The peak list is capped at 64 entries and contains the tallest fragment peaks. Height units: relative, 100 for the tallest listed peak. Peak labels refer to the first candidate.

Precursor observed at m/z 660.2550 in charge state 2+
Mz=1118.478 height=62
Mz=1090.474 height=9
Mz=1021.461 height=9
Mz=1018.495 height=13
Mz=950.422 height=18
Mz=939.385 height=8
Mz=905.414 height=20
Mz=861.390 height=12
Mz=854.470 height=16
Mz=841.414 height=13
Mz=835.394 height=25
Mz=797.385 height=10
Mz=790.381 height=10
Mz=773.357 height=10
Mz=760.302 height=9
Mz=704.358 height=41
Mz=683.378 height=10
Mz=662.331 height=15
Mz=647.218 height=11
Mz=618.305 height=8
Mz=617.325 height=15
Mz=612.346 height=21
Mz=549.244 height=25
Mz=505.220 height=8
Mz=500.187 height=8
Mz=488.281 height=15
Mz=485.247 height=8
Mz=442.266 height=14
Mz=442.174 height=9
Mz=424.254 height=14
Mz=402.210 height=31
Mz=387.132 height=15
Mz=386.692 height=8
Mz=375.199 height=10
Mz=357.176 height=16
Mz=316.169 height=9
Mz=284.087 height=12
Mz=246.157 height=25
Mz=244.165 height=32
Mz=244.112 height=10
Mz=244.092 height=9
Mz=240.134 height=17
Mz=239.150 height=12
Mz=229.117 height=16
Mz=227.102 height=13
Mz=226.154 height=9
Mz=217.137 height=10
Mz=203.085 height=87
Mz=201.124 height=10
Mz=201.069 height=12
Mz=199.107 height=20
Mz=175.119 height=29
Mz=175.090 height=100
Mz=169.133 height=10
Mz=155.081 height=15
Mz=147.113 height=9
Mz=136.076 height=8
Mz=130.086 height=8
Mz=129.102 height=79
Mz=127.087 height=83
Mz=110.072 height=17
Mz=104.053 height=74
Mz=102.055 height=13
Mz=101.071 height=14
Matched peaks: imm. E (102.06), imm. M (104.05), y1 (175.12), b2-H3PO4 (201.07), y2 (246.16), y3 (375.20), b4-H3PO4 (387.13), y4 (488.28), y5 (617.33), y6 (704.36), y7 (835.39), y8 (950.42), y9 (1021.46), y10-H3PO4 (1090.47)
Plausible peptides:
#1 MS(+79.97)ADMSEIEAR - secure
Mods: phosphorylation on S2 | Chemical formula: C48H83N14O23PS2 | Precursor mass error: +1.5 ppm | Explained intensity: 24% | Backbone bonds with an ion: 9 of 10 | From protein: Mitogen-activated protein kinase kinase kinase 7 (MAP3K7, O43318)

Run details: The sample comes from Homo sapiens. Sample conditions: health: multiple myeloma; strain: AMO-1; extract: phosphopeptide enrichment (Fe3+-IMAC). The protease used was trypsin. Acquisition: HCD on Q Exactive Plus.